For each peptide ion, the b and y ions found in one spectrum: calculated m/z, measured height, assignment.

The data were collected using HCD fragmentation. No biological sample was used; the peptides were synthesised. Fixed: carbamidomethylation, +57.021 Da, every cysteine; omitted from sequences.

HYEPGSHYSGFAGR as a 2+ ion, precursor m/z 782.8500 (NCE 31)
175.119	3	y1
232.140	2	y2
301.130	48	b2
303.178	2	y3
430.172	20	b3
447.714	2	y8(2+)
507.267	3	y5
519.741	1	y10(2+)
568.268	29	y11(2+)
594.299	7	y6
632.789	3	y12(2+)
671.278	1	b6
714.321	6	y13(2+)
757.363	9	y7
808.337	2	b7
894.422	8	y8
971.401	2	b8
981.454	4	y9
1038.475	6	y10
1135.528	100	y11
1264.571	43	y12
1427.634	15	y13

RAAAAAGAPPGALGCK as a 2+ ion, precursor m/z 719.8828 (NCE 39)
147.113	27	y1
307.143	35	y2
320.680	6	b8(2+)
364.165	48	y3
369.206	6	b9(2+)
370.220	4	b4
441.257	4	b5
477.249	21	y4
548.286	8	y5
569.315	37	b7
605.308	5	y6
640.353	100	b8
702.360	19	y7
737.405	7	b9
799.413	27	y8
834.458	5	b10
891.480	18	b11
962.517	26	b12
1075.601	4	b13
1132.622	10	b14

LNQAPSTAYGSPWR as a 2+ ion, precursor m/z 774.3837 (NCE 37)
175.119	11	y1
228.134	30	b2
356.193	29	b3
427.230	8	b4
458.251	12	y3
545.283	4	y4
561.272	2	y10(2+)
602.305	14	y5
765.368	13	y6
836.405	11	y7
937.453	10	y8
1024.485	10	y9
1121.537	100	y10
1192.575	18	y11
1320.633	3	y12

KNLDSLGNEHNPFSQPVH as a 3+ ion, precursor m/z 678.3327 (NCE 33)
156.077	100	y1
243.145	4	b2
255.145	6	y2
352.198	37	y3
356.229	3	b3
406.208	3	y7(2+)
463.230	6	y8(2+)
471.256	5	b4
480.257	2	y4
531.759	2	y9(2+)
554.773	8	b10(2+)
558.288	2	b5
567.289	6	y5
611.794	16	b11(2+)
660.321	3	b12(2+)
671.372	2	b6
681.813	2	y12(2+)
714.357	3	y6
728.394	2	b7
733.855	2	b13(2+)
777.371	2	b14(2+)
781.871	2	y14(2+)
811.410	18	y7
839.384	2	y15(2+)
841.400	3	b15(2+)
842.437	3	b8
895.926	1	y16(2+)
925.453	4	y8
971.479	6	b9
1062.512	1	y9
1108.538	1	b10
1222.581	2	b11

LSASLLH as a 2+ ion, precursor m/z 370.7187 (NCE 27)
156.077	100	y1
201.123	14	b2
269.161	16	y2
272.160	3	b3
359.193	4	b4
382.245	4	y3
469.277	13	y4
472.277	3	b5
540.314	29	y5
627.346	48	y6

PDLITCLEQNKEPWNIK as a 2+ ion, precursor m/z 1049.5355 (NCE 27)
147.113	3	y1
213.087	16	b2
260.197	9	y2
326.171	62	b3
374.240	20	y3
439.255	26	b4
540.303	11	b5
560.319	4	y4
657.372	100	y5
700.333	14	b6
769.880	3	b13(2+)
779.888	5	y12(2+)
786.414	16	y6
813.417	11	b7
830.412	28	y13(2+)
886.954	14	y14(2+)
914.509	10	y7
919.941	24	b15(2+)
942.460	13	b8
943.496	39	y15(2+)
976.483	31	b16(2+)
1001.009	7	y16(2+)
1028.552	13	y8
1070.519	8	b9
1156.611	17	y9
1184.562	9	b10
1285.654	23	y10
1312.657	11	b11
1398.738	19	y11
1441.699	59	b12
1558.768	20	y12
1659.816	34	y13
1724.831	7	b14
1772.900	3	y14
1951.958	3	b16

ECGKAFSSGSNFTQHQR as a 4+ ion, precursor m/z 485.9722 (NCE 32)
175.119	36	y1
220.622	8	y3(2+)
284.651	2	y4(2+)
290.081	5	b2
303.178	54	y2
335.175	14	y5(2+)
408.709	26	y6(2+)
440.236	76	y3
465.731	33	y7(2+)
475.197	2	b4
506.214	5	b10(2+)
509.247	36	y8(2+)
532.262	5	y14(3+)
537.757	86	y9(2+)
546.234	4	b5
551.269	21	y15(3+)
568.295	65	y4
581.273	67	y10(2+)
604.613	5	y16(3+)
624.789	48	y11(2+)
669.343	100	y5
693.302	4	b6
698.324	11	y12(2+)
733.842	13	y13(2+)
780.334	2	b7
816.411	38	y6
826.400	4	y15(2+)
930.454	14	y7
1017.486	4	y8
1074.508	5	y9
1248.572	3	y11

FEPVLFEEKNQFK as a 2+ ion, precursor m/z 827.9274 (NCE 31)
147.113	5	y1
277.118	20	b2
294.181	6	y2
374.171	12	b3
422.240	2	y3
473.239	11	b4
535.269	2	y8(2+)
536.283	8	y4
586.324	11	b5
591.811	15	y9(2+)
641.346	5	y10(2+)
664.378	8	y5
689.872	100	y11(2+)
733.392	2	b6
754.393	3	y12(2+)
793.420	9	y6
922.463	16	y7
1069.531	32	y8
1182.615	26	y9
1233.615	2	b10
1281.684	4	y10
1378.737	17	y11

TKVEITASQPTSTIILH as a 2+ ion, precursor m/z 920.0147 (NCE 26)
156.077	82	y1
230.150	38	b2
269.161	50	y2
329.218	26	b3
382.245	24	y3
458.261	32	b4
495.329	6	y4
571.345	53	b5
596.377	6	y5
672.393	21	b6
672.854	6	b13(2+)
683.409	6	y6
729.396	9	b14(2+)
743.430	29	b7
785.938	9	b15(2+)
830.462	18	b8
842.480	6	b16(2+)
881.509	100	y8
958.520	47	b9
1009.568	12	y9
1096.600	56	y10
1167.637	38	y11
1243.653	3	b12
1268.684	76	y12
1344.701	6	b13
1381.769	21	y13
1457.785	9	b14
1510.811	21	y14
1570.869	12	b15
1609.880	12	y15
1683.953	15	b16

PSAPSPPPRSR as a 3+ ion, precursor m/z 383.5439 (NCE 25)
175.119	1	y1
185.092	13	b2
256.129	7	b3
355.209	23	y6(2+)
398.725	7	y7(2+)
440.214	1	b5
447.251	78	y8(2+)
482.770	53	y9(2+)
526.286	100	y10(2+)
612.358	3	y5
709.410	4	y6
796.442	2	y7